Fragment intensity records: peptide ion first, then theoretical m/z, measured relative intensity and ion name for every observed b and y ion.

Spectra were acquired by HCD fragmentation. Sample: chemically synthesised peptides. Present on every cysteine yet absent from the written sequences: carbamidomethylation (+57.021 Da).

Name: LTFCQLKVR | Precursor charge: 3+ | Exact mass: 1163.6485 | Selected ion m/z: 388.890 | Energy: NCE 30
peak_mz	RelativeIntensity %	label
175.119	42	y1
215.139	14	b2
274.187	26	y2
402.231	79	y6 2+
402.282	33	y3
475.766	67	y7 2+
515.366	54	y4
526.289	56	y8 2+
643.425	71	y5
803.456	100	y6
950.524	2	y7

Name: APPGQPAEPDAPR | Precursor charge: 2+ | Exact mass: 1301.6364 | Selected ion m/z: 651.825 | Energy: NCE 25
peak_mz	RelativeIntensity %	label
169.097	38	b2
266.150	3	b3
272.172	2	y2
323.171	4	b4
343.209	15	y3
426.714	1	y8 2+
451.230	58	b5
548.283	2	b6
555.289	18	y5
567.781	41	y11 2+
616.307	100	y12 2+
619.320	2	b7
684.331	3	y6
748.362	9	b8
755.368	2	y7
852.421	75	y8
960.442	6	b10
980.480	3	y9
1037.501	6	y10
1134.554	58	y11

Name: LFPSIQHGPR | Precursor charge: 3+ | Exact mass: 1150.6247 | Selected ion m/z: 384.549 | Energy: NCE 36
peak_mz	RelativeIntensity %	label
165.100	4	y3 2+
175.119	35	y1
233.630	8	y4 2+
261.160	20	b2
272.172	17	y2
329.193	77	y3
354.201	5	y6 2+
397.717	18	y7 2+
446.243	8	y8 2+
466.252	88	y4
594.311	82	y5
707.395	44	y6
794.427	100	y7

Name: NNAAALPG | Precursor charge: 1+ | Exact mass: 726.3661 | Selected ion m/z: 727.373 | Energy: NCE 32
peak_mz	RelativeIntensity %	label
173.092	25	y2
229.093	56	b2
286.176	10	y3
300.130	86	b3
371.167	91	b4
442.204	100	b5
555.289	24	b6

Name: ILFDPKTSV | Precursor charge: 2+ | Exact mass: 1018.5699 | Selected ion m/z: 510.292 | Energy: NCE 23
peak_mz	RelativeIntensity %	label
118.086	2	y1
205.118	2	y2
227.175	59	b2
374.244	4	b3
397.208	4	y7 2+
453.750	5	y8 2+
489.271	7	b4
531.314	55	y5
646.341	15	y6
793.409	100	y7
815.466	2	b7
902.498	4	b8
906.493	14	y8